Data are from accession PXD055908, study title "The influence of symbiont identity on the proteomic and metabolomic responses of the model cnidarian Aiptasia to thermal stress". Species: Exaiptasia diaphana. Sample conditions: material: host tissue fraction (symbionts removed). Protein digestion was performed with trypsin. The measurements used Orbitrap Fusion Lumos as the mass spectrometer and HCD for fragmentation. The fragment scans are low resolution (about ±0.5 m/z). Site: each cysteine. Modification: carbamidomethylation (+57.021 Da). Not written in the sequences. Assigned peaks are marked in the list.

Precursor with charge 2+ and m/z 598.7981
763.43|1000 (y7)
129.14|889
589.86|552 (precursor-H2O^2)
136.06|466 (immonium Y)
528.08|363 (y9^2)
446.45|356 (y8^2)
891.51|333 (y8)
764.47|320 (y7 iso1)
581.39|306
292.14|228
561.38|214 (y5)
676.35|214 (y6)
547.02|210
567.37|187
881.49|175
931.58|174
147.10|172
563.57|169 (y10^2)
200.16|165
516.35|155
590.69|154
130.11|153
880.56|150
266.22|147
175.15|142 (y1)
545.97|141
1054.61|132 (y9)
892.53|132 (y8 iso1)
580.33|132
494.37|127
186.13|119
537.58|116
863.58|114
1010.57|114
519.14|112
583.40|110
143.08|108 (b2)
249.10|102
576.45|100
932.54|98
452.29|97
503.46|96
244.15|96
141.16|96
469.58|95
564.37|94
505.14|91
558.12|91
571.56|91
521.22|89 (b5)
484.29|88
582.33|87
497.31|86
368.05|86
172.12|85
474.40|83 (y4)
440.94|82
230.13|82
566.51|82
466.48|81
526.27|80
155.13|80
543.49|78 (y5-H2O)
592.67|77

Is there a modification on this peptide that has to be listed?
Nope.

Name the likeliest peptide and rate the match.
AAYKSDSEAVR - 99%

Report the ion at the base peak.
Identity of m/z 763.43: y7 - the last 7 residues (SDSEAVR), charge 1+.

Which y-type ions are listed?
y1, y4, y5, y6, y7, y8, y9 and y10.

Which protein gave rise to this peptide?
Uncharacterized protein (A0A913X6W1), residues 196 to 206.